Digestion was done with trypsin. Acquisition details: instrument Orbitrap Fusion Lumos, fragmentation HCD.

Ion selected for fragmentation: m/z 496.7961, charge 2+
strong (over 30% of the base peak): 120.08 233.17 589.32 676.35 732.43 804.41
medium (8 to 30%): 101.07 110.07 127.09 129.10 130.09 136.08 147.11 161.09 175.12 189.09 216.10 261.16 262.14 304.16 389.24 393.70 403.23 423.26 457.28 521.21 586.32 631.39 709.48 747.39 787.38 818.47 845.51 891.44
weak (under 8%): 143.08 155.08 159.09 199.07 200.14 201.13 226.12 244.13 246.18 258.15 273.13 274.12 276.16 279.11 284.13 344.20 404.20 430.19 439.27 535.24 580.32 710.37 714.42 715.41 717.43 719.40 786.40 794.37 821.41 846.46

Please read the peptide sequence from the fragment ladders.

For precursor m/z 496.7961 and charge 2+: neutral mass 991.578 Da.

Stepping through the y ions from the C-terminus, beginning from water plus a proton (19.018):
y1 147.11: +128.09 = K
y2 276.16: +129.05 = E
y3 389.24: +113.08 = L/I
y5 631.39: +242.15 = a gap (could be K + N, in either order)
y6 732.43: +101.04 = T
y7 845.51: +113.08 = L/I
Step from the final y ion to the whole peptide (MH+): 147.07 = F

From the N-terminus, the b series, with one proton (1.007) as its origin:
b2 261.16: +260.15 = a gap (could be F + L/I, in either order)
b? 717.43: +456.27 = residues not identified by this step
Delta (MH+ - H2O - last b): 257.14 = a gap (could be E + K, or R + T, in either order)

Putting the steps together: FLT{242.15}LEK. This is not a full sequence. L = Leu or Ile.

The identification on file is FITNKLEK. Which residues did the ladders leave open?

Gap 242.15 -> NK (242.138)
Total: 991.570 Da calculated, 991.578 Da from the precursor.

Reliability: confident
Interpreted peaks:
  732.43 y6
  233.17 a2
  120.08 Imm-F
  129.10 y1-H2O
  147.11 y1
  457.28 internal ITNK
  130.09 y1-NH3
  261.16 b2
  423.26 y7(2+)
  389.24 y3
  845.51 y7
  631.39 y5
  276.16 y2
  258.15 y2-H2O
  715.41 y6-NH3
  717.43 b6
  714.42 y6-H2O
  344.20 b3-H2O
Likely interfering peptide: TSQSWVER/2 at m/z 496.74, with y1 175.12, b2 189.09, y2 304.16, y3 403.23, y4 589.32, y5 676.35, y6 804.41, y7 891.44